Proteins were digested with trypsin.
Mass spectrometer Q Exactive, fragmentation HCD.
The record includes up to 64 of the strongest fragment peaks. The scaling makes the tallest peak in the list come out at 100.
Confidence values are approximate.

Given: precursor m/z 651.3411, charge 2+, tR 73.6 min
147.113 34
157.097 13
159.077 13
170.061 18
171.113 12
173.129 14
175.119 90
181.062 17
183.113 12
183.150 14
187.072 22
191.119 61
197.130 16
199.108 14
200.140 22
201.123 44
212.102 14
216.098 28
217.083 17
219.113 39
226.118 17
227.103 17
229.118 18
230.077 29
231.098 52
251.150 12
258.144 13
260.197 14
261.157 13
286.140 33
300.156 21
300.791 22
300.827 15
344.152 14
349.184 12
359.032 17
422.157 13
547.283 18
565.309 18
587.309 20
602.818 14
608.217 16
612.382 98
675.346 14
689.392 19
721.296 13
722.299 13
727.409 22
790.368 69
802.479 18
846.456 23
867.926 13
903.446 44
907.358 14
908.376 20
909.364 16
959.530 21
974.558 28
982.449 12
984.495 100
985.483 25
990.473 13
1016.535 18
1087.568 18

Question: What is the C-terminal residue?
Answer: Residue: arginine (R).

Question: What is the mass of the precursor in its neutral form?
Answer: Mass (neutral) 1300.668 Da, computed as (m/z − 1.00728) × 2.

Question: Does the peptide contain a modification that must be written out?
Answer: Nope.

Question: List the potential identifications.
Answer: VGELLDQDAVSR
Conf.: 0.99

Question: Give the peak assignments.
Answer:
mz,ion
157.097,b_2
175.119,y_1
258.144,a_3
286.140,b_3
547.283,y_5
675.346,y_6
790.368,y_7
903.446,y_8
1016.535,y_9

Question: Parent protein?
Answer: ADP-ribosylhydrolase ARH3 (Adprs, F7FP45), residues 255 to 266.